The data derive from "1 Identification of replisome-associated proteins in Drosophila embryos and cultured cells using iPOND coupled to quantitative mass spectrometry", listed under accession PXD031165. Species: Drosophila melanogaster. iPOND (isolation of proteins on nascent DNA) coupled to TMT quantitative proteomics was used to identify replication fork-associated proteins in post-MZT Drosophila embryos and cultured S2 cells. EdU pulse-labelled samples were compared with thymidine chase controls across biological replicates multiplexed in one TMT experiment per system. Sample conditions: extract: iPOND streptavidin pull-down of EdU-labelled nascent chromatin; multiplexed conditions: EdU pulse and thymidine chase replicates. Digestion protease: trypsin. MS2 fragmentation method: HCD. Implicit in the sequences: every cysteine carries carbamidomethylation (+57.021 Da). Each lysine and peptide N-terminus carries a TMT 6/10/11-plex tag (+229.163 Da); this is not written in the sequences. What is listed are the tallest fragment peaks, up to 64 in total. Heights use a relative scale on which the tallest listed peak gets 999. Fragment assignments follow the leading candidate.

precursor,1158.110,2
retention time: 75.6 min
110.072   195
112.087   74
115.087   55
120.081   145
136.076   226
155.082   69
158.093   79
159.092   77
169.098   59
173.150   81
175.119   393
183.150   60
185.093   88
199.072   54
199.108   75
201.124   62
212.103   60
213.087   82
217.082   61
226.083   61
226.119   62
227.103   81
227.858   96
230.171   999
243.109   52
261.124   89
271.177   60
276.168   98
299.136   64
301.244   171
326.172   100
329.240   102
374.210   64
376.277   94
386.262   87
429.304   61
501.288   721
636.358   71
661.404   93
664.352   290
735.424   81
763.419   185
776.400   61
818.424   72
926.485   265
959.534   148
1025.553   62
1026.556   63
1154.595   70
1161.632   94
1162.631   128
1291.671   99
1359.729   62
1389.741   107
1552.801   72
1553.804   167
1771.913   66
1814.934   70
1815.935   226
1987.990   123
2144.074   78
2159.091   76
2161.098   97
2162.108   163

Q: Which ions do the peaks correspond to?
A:
175.119 → y1
661.404 → y5
959.534 → y8
1161.632 → y10
1389.741 → y12
1552.801 → y13
1814.934 → y15
329.240 → b1
386.262 → b2
501.288 → b3
664.352 → b4
763.419 → b5
926.485 → b6
1025.553 → b7
1154.595 → b8
158.093 → y1-NH3
271.177 → y2-NH3
301.244 → a1
636.358 → a4
735.424 → a5
185.093 → internal SP
199.108 → internal TP
212.103 → internal PN
261.124 → internal PY
299.136 → internal PNS
374.210 → internal PYL
112.087 → imm R-NH3
136.076 → imm Y
230.171 → tag ion
1026.556 → b7 isotope
1162.631 → y10 isotope

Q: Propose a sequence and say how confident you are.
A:
1) VGDYVYVETTPNSPYLIR	0.99

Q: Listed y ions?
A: y1, y5, y8, y10, y12, y13 and y15.